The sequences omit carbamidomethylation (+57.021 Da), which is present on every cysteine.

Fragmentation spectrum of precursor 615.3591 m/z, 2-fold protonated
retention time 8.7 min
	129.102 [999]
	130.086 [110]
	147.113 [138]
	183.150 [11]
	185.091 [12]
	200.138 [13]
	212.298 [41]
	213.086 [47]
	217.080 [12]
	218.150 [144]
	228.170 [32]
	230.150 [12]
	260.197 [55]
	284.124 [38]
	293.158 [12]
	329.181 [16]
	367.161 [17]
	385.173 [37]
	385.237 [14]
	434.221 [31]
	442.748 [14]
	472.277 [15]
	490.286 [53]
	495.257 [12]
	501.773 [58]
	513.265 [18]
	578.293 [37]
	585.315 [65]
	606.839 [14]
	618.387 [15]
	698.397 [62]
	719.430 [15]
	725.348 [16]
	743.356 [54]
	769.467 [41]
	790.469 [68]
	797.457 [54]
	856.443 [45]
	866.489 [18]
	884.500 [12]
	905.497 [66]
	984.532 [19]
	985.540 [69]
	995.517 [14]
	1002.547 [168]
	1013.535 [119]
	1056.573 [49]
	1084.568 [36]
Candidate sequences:
  VKPDATKTEIK (99%)
Calculated mass: 1228.7027 Da; Precursor mass error: +0.8 ppm; Backbone bonds with an ion: 8 of 10; Precursor neutral mass: 1228.704 Da
Fragment annotation: 129.10 [y1-H2O], 1002.55 [y9], 147.11 [y1], 130.09 [y1-NH3], 790.47 [y7], 905.50 [y8], 501.77 [y9++], 260.20 [y2], 490.29 [y4], 284.12 [PDA internal], 385.17 [PDAT internal], 228.17 [b2], 984.53 [y9-H2O], 513.27 [PDATK internal], 618.39 [y5], 472.28 [y4-H2O], 719.43 [y6], 606.84 [p-NH3++]

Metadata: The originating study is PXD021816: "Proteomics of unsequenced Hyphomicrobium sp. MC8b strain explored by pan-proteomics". This one is from Hyphomicrobium sp. MC8b. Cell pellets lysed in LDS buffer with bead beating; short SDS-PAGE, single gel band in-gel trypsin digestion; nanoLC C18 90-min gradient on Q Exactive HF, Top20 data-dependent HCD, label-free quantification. Sample details: strain: MC8b; material: cells; medium: mineral minimal medium; time: exponential phase; genome: PRJEB40967. Digestion: trypsin. Measurements were performed with Q Exactive HF as the instrument.